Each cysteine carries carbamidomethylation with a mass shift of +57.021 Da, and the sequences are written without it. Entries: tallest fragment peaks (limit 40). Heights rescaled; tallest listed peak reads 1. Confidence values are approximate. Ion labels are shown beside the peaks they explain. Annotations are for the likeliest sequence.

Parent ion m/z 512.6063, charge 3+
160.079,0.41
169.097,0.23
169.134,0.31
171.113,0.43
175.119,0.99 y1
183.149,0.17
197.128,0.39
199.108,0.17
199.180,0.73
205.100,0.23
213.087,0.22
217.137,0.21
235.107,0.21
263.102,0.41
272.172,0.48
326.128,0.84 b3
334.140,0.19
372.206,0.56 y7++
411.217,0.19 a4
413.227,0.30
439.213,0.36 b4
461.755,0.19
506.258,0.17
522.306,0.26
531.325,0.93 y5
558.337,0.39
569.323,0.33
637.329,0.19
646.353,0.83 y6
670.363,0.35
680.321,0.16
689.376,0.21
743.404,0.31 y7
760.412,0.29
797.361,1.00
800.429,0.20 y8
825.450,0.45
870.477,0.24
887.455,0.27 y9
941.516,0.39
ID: MGHIPISGPDGSLVR [firm, 99%]
Mods: none
Formula: C66H110N20O20S
Calculated monoisotopic mass: 1534.7926 Da
Error: +2.9 ppm
Bonds covered: 8 of 14
Taxon: Ruegeria pomeroyi
Precursor neutral mass: 1534.797 Da

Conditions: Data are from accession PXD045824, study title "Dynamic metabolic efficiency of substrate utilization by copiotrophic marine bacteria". The study's record names Alteromonas macleodii and Ruegeria pomeroyi DSS-3. Sample conditions: strain: DSS-3; material: cells; medium: glucose + acetate. Digestion enzyme: trypsin. The instrument in this experiment was Orbitrap Fusion.